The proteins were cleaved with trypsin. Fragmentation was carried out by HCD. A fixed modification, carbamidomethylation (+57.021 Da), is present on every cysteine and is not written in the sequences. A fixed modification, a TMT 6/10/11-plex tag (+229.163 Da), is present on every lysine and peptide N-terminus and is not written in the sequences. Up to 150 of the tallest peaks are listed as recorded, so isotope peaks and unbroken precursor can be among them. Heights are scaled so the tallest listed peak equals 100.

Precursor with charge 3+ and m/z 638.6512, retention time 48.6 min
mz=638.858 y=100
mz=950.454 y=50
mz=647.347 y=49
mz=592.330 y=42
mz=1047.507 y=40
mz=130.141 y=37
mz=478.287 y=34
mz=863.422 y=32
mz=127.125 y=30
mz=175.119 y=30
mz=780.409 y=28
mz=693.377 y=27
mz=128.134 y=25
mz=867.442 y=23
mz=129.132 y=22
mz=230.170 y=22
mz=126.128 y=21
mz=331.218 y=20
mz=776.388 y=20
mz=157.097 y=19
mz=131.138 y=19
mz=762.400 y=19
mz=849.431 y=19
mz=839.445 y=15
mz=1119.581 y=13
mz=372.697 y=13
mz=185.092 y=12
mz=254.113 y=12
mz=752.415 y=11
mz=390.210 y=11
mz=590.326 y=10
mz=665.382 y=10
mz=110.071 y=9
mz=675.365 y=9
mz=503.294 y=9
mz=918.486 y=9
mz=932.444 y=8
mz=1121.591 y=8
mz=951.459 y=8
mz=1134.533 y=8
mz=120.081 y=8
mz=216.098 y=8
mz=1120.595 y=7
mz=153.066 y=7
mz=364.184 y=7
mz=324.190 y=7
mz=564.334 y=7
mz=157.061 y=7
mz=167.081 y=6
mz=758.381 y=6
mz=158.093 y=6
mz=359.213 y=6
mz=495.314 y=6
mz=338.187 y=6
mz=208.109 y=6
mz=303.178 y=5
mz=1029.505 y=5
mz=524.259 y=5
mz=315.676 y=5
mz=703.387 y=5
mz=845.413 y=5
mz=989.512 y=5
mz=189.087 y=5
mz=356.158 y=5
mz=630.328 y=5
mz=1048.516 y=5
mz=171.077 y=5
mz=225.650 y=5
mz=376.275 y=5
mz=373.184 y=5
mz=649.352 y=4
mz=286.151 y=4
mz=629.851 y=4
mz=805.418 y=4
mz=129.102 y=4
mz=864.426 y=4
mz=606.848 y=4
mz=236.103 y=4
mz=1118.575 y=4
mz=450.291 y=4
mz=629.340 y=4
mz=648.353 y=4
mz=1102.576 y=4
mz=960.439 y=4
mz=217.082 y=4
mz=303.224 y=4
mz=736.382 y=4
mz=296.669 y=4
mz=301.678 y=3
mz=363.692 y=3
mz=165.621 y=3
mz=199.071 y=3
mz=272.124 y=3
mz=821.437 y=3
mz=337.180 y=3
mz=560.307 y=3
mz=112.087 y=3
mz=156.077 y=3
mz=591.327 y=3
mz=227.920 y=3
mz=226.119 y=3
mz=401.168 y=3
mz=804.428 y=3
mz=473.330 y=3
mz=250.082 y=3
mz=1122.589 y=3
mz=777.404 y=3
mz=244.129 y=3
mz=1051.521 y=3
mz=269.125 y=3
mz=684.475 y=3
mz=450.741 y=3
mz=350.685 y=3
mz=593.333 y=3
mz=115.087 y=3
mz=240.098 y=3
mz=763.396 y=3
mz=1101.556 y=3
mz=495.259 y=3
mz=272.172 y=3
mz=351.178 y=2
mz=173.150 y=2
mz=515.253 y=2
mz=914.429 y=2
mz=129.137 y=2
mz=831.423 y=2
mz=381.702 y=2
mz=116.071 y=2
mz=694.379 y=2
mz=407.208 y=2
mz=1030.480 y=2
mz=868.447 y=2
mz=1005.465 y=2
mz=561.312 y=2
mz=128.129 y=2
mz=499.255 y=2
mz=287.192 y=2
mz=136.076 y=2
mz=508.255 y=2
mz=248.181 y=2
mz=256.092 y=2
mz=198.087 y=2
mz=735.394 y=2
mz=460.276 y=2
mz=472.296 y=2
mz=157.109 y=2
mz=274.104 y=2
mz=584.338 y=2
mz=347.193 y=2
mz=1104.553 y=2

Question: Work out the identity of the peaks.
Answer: y1 175.119 | y2 303.178 | y3 390.210 | y4 503.294 | y5 590.326 | y6 647.347 | y7 776.388 | y8 863.422 | y9 950.454 | y10 1047.507 | y10(2+) 524.259 | y11 1134.533 | b1 331.218 | b2 478.287 | b3 592.330 | b4 693.377 | b5 780.409 | b6 867.442 | b8 1051.521 | y1-H2O 157.109 | y1-NH3 158.093 | y2-NH3 286.151 | y3-NH3 373.184 | y6-H2O 629.340 | y7-H2O 758.381 | y8-H2O 845.413 | y9-H2O 932.444 | y10-H2O 1029.505 | y10-NH3 1030.480 | y10-H2O(2+) 515.253 | b2-H2O 460.276 | b4-H2O 675.365 | b5-H2O 762.400 | b6-H2O 849.431 | a1 303.224 | a2 450.291 | a3 564.334 | a4 665.382 | a5 752.415 | a6 839.445 | int(SP-CO) 157.097 | int(SP-H2O) 167.081 | int(TS-H2O) 171.077 | int(SP) 185.092 | int(TS) 189.087 | int(NT-H2O) 198.087 | int(SE-H2O) 199.071 | int(NT) 216.098 | int(SE) 217.082 | int(SSP-H2O) 254.113 | int(SEG-H2O) 256.092 | int(SSP) 272.124 | int(SEG) 274.104 | int(PSSE) 401.168 | imm. R-NH3 112.087 | imm. F 120.081 | intact tag 230.170 | reporter 126.128 | reporter 127.125 | reporter 128.129 | reporter 128.134 | reporter 129.132 | reporter 129.137 | reporter 130.141 | reporter 131.138 | y5 M+1 591.327 | b3 M+1 593.333 | y6 M+1 648.353 | b4 M+1 694.379 | y8 M+1 864.426 | b6 M+1 868.447 | y9 M+1 951.459 | y10 M+1 1048.516

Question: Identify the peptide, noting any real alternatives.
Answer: TFNTSSPSSEGSLSQR
Match confidence: firm